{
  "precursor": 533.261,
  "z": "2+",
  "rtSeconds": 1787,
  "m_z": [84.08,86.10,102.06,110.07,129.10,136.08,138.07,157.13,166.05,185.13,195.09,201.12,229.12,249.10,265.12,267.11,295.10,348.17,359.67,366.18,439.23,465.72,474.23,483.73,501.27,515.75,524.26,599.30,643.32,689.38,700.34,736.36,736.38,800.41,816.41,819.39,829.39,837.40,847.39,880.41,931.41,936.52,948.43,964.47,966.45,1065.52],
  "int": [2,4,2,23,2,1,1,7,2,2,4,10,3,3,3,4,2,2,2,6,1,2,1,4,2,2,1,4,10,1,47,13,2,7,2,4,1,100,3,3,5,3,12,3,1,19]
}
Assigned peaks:
ion	m/z
y3	439.23
y5	643.32
y6	700.34
y7	837.40
y8	966.45
y8^2	483.73
b2	229.12
b3	366.18
y1-H2O	102.06
y7-H2O	819.39
y8-H2O	948.43
b3-H2O	348.17
a2	201.12
precursor-H2O^2	524.26
precursor	1065.52
internal HG	195.09
internal EH-H2O	249.10
internal EH	267.11
H immonium	110.07
Y immonium	136.08
Matches:
* VEHGGFYRT: 99%
Modified residues: none
Intensity explained: 76%
Bonds covered: 5 of 8
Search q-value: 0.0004
Taxon: Homo sapiens
Residues the ladder does not order: G5-F6, Y7-T9

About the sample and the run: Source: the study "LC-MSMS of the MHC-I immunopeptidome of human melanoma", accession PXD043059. The biological source of the sample is Homo sapiens. Recorded for this sample: extract: MHC class I immunoprecipitated peptides. Which protease was used? None; the peptides were measured undigested. Instrument = orbitrap.